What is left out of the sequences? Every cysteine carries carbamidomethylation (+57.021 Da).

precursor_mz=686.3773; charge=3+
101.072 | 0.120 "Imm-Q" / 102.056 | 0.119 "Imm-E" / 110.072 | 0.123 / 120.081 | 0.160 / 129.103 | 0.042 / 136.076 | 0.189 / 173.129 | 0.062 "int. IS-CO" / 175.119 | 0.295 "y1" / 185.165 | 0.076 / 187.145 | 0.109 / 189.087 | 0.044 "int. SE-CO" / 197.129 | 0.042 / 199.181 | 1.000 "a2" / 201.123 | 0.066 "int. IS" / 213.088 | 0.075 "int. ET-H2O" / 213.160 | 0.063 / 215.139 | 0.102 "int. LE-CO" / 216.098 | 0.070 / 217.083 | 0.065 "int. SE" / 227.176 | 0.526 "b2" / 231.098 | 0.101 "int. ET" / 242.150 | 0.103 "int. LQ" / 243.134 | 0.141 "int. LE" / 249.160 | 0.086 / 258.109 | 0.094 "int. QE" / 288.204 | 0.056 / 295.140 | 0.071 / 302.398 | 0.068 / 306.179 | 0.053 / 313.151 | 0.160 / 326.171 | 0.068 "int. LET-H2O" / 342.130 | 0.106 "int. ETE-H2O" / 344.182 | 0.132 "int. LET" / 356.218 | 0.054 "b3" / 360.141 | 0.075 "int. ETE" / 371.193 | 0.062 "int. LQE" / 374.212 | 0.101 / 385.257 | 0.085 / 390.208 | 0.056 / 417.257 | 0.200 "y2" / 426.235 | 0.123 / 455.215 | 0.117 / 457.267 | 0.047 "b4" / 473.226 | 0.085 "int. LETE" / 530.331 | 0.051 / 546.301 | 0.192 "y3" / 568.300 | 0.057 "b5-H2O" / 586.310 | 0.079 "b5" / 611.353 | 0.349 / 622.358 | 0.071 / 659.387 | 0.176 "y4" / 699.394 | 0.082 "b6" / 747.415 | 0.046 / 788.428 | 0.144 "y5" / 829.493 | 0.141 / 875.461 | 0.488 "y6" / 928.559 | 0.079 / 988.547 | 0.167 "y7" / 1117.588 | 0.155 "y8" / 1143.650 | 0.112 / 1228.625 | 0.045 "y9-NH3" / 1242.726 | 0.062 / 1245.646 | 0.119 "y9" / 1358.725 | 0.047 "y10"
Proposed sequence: LLETELLQEISEIEK[GG]R
Assignment confidence: high
Theoretical neutral mass: 2056.1052 Da
Error: +2.4 ppm
Intensity explained: 67%
Bonds covered: 14 of 15
Protein: E3 ubiquitin-protein ligase DTX3L (DTX3L, Q8TDB6)
Position in protein: 387-402
Protein's organism: Homo sapiens
Observed mass: 2056.110 Da
Residues whose order the peaks leave open: none

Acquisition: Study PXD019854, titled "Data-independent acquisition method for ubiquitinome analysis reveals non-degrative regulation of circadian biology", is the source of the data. The sample was obtained from Homo sapiens. Experimental condition: strain: U2OS; material: cells; treatment: MG132 (proteasome inhibitor); dose: 10 µM; time: 4 h; medium: DMEM with 10% fetal bovine serum; extract: diGly (K-ε-GG) antibody enrichment; fraction: pool P2. Proteins were subjected to digestion with trypsin. The fragmentation method was HCD, and the measurements were made on Q Exactive.